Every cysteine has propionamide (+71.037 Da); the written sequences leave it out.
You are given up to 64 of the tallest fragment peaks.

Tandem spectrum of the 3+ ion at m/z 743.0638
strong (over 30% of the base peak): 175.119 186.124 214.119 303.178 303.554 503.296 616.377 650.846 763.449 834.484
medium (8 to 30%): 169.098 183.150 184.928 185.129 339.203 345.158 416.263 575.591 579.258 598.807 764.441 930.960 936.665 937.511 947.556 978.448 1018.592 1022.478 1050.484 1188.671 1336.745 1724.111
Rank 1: NVMFSPLSVSM[Oxidation]ALAFLSLGAR, high, 90%
PTMs: oxidation on M11
Chemical formula: C100H163N25O28S2
Calculated monoisotopic mass: 2226.1541 Da
Mass error: +6.9 ppm
Observed mass: 2226.170 Da
Peak identities:
m/z 175.119: y(1)
m/z 185.129: internal AL
m/z 186.124: a(2)
m/z 214.119: b(2)
m/z 303.178: y(3)
m/z 345.158: b(3)
m/z 416.263: y(4)
m/z 503.296: y(5)
m/z 579.258: b(5)
m/z 616.377: y(6)
m/z 763.449: y(7)
m/z 834.484: y(8)
m/z 947.556: y(9)
m/z 1018.592: y(10)
m/z 1188.671: y(12)-CH4SO

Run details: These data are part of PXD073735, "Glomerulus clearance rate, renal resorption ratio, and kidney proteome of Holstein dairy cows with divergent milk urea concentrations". Sample origin: Bos taurus. Experimental condition: strain: German Holstein; material: kidney cortex and medulla; medium: total mixed ration, 15% crude protein. Proteins were subjected to digestion with trypsin. The measurements were made on Q Exactive HF.